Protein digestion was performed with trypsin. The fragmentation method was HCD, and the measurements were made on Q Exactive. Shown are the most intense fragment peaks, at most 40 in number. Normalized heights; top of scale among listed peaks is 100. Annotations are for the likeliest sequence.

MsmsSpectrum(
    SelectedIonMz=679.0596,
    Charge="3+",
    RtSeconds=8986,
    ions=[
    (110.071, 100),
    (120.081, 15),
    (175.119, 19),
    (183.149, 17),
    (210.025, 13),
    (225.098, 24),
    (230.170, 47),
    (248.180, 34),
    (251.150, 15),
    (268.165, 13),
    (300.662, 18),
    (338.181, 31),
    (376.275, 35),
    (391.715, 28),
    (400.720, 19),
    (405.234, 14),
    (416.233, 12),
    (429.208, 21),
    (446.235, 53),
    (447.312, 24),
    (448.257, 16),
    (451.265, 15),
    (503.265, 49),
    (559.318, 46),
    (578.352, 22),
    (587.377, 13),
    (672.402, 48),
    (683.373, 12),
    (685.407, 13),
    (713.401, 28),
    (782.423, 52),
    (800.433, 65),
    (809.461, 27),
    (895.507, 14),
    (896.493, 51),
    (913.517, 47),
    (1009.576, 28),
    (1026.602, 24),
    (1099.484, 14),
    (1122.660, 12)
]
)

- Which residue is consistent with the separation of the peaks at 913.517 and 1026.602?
  Delta = 113.085; match: leucine or isoleucine (L/I) (residue mass 113.084).

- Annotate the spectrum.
  * 110.071 = imm. H
* 175.119 = y_1
* 225.098 = int SH
* 230.170 = cleaved tag
* 251.150 = int HL
* 338.181 = int LSH
* 405.234 = y_7²⁺
* 416.233 = b_2
* 429.208 = y_4-NH3
* 446.235 = y_4
* 451.265 = int LLSH
* 503.265 = b_3
* 559.318 = y_5
* 672.402 = y_6
* 685.407 = a_5
* 713.401 = b_5
* 782.423 = b_6-H2O
* 800.433 = b_6
* 809.461 = y_7
* 895.507 = b_7-H2O
* 896.493 = y_8
* 913.517 = b_7
* 1009.576 = y_9
* 1026.602 = b_8
* 1122.660 = y_10

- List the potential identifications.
  [+229.1629]-GESPLSLLLSHLLPSSR (99%)

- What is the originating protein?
  Anion exchange protein (Slc4a7, J9RV59), residues 279 to 295.

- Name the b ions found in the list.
  b2, b3, b5, b6, b7 and b8.

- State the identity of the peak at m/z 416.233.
  That peak, m/z 416.233, is b_2: the first 2 residues (GE), charge 1+.